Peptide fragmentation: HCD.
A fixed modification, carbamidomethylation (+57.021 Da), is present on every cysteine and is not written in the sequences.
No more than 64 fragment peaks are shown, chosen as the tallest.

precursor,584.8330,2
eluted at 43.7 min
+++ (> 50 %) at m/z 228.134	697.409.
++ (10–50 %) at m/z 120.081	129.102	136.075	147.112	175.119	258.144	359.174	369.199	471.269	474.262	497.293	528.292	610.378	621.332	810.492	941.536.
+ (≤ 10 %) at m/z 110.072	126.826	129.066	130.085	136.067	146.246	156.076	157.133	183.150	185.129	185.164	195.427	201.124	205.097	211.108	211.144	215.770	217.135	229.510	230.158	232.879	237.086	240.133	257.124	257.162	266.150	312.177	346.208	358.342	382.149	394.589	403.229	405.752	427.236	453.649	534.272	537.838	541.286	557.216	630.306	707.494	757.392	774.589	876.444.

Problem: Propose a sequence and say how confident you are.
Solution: LNMLSLKGHR [confident]

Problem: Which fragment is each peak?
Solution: y(1) at 175.119 | y(2) at 312.177 | y(3) at 369.199 | y(4) at 497.293 | y(5) at 610.378 | y(6) at 697.409 | y(7) at 810.492 | y(7) 2+ at 405.752 | y(8) at 941.536 | y(8) 2+ at 471.269 | y(9) 2+ at 528.292 | b(2) at 228.134 | b(3) at 359.174 | b(2)-NH3 at 211.108 | int(LS) at 201.124 | imm(H) at 110.072

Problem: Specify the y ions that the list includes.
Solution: y1, y2, y3, y4, y5, y6, y7, y8 and y9.

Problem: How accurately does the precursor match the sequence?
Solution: Using the theoretical m/z of 584.8346, one obtains an error of -2.7 ppm.